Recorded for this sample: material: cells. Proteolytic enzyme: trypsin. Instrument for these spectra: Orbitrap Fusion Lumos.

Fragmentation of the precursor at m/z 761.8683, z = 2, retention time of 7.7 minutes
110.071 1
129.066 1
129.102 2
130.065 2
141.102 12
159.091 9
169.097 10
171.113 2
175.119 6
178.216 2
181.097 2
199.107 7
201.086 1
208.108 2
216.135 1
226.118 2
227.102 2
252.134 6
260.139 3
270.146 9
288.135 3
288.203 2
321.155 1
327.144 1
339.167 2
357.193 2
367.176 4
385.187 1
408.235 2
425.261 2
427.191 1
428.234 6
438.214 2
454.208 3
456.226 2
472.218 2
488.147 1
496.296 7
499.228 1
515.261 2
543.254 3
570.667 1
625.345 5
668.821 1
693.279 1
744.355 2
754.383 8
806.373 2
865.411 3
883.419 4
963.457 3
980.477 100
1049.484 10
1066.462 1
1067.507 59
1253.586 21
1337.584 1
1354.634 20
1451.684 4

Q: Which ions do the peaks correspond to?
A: 175.119 y1+ +R, 288.203 y2+ +L, 425.261 y3+ +H, 496.296 y4+ +A, 625.345 y5+ +E, 754.383 y6+ +E, 883.419 y7+ +E, 980.477 y8+ +P, 1067.507 y9+ +S, 1253.586 y10+ +W, 1354.634 y11+ +T, 1451.684 y12+ +P, 169.097 b2+ +AP, 270.146 b3+ +T, 456.226 b4+ +W, 543.254 b5+ +S, 408.235 y3-NH3+, 865.411 y7-H2O+, 963.457 y8-NH3+, 668.821 y11-H2O++, 252.134 b3-H2O+, 438.214 b4-H2O+, 141.102 a2+, 515.261 a5+, 171.113 internal-PT-CO, 181.097 internal-PT-H2O, 199.107 internal-PT, 201.086 internal-EA, 227.102 internal-PE, 260.139 internal-TW-CO, 288.135 internal-TW, 367.176 internal-PTW-H2O, 385.187 internal-PTW, 472.218 internal-PTWS, 693.279 internal-PEEEAH, 110.071 imm H, 159.091 imm W

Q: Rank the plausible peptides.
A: APTWSPEEEAHLR 99%

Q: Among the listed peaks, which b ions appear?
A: b2, b3, b4 and b5.